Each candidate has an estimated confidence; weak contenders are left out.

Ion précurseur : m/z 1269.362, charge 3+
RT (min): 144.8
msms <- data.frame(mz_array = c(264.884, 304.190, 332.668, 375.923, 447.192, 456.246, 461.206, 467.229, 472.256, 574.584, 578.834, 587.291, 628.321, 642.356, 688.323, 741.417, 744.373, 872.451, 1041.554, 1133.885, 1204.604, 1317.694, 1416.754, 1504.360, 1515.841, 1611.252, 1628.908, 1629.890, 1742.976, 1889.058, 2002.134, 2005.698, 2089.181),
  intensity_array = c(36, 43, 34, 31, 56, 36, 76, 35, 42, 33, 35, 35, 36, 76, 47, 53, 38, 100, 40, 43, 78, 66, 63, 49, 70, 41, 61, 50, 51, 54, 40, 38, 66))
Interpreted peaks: 472.26 is y4 | 642.36 is y6 +AV | 741.42 is y7 +V | 1041.55 is y9 +HY | 1204.60 is y10 +Y | 1416.75 is y12 +VL | 1515.84 is y13 +V | 1628.91 is y14 +L | 1889.06 is y16 +FL | 2002.13 is y17 +L | 2089.18 is y18 +S | 461.21 is b4 | 688.32 is b6 +VQ | 872.45 is b8 +LA | 1317.69 is b12 | 456.25 is internal DVQL
Putative IDs:
1) MITDVQLAIFANMLGVSLFLLVVLYHYVAVNNPK	0.90
Chemical formula: C180H285N41O45S2
Calculated monoisotopic mass: 3805.0715 Da
Share of listed intensity explained: 59%
Cleavages seen: 15 of 33
From protein: Dolichyl-diphosphooligosaccharide--protein glycosyltransferase subunit 4 (OST4, P0C6T2)
Organism: Homo sapiens
Observed mass: 3805.064 Da
Order taken from the database: M1-D4, V5-Q6, L7-A8, I9-N12, M13-V16, F19-L20, V23-L24, H26-Y27, A29-V30, N31-K34

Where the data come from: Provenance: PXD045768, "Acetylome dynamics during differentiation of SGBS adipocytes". Source species: Homo sapiens. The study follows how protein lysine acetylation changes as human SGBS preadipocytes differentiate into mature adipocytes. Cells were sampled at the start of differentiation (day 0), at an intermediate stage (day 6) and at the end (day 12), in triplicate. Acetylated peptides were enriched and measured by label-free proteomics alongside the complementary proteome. Conditions of this sample: strain: SGBS; material: differentiating adipocytes (cells); treatment: adipogenic differentiation; extract: acetyl-lysine immunoaffinity enriched peptides. The protease used was trypsin. Run on Q Exactive HF.